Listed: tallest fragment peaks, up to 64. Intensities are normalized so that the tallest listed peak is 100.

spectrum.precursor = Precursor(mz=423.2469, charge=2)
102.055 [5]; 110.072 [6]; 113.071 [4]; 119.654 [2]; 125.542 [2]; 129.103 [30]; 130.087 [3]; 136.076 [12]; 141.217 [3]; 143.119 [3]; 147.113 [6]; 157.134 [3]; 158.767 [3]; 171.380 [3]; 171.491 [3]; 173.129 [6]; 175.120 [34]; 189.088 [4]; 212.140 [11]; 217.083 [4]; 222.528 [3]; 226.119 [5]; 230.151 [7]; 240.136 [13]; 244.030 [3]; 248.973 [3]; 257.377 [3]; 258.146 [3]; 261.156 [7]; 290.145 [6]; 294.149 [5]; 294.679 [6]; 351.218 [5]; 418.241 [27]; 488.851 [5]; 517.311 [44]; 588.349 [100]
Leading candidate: GSLAVKDR
Assignment confidence: 99%
Modifications: none; Molecular formula: C35H64N12O12; Monoisotopic mass: 844.4767 Da; Precursor mass error: +3.0 ppm; Matched intensity: 63%; Cleavages seen: 6 of 7; Protein: Imidazolonepropionase (hutI, A0A0B7H2H9); Measured neutral mass: 844.479 Da; Residues whose order the peaks leave open: G1-S2
Peak assignments: y5 = 588.35; y4 = 517.31; y1 = 175.12; y3 = 418.24; b3-H2O = 240.14; a3 = 230.15; y2 = 290.15; y5++ = 294.68; y6++ = 351.22; b3 = 258.15

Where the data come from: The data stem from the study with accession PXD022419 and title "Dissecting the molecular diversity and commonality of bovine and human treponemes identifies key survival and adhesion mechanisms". Conditions of this sample: material: cell pellet. The sample was digested using trypsin. Source instrument: Q Exactive.